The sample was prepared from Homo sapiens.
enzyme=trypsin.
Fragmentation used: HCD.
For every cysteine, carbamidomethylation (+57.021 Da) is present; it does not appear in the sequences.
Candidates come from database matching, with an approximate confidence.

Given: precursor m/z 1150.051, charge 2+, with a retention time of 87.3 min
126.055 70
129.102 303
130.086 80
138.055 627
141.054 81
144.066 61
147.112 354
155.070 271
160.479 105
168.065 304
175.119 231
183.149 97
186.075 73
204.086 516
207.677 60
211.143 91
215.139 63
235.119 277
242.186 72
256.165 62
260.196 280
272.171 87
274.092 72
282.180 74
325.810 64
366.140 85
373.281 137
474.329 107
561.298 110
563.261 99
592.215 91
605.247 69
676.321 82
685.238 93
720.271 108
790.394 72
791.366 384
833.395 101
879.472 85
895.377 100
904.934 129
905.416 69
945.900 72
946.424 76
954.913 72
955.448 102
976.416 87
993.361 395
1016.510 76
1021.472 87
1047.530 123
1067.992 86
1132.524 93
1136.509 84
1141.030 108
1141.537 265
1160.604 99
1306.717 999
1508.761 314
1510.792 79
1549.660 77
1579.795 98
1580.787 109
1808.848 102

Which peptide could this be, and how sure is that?
GASSSTNDASDPTTKEFETLIK (secure, 99%)

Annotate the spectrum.
129.102 y1-H2O | 130.086 y1-NH3 | 147.112 y1 | 242.186 y2-H2O | 260.196 y2 | 373.281 y3 | 474.329 y4 | 605.247 b7 | 720.271 b8 | 790.394 y14(2+) | 879.472 y7 | 904.934 y16(2+) | 954.913 b19-H2O(2+) | 955.448 y17(2+) | 993.361 b11 | 1067.992 b21-H2O(2+) | 1141.030 p-H2O(2+) | 1141.537 p-NH3(2+) | 1306.717 y11 | 1508.761 y13 | 1549.660 b16 | 1579.795 y14 | 1580.787 y14 13C | 1808.848 y16

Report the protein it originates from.
Carboxypeptidase D (CPD, O75976), residues 886 to 907.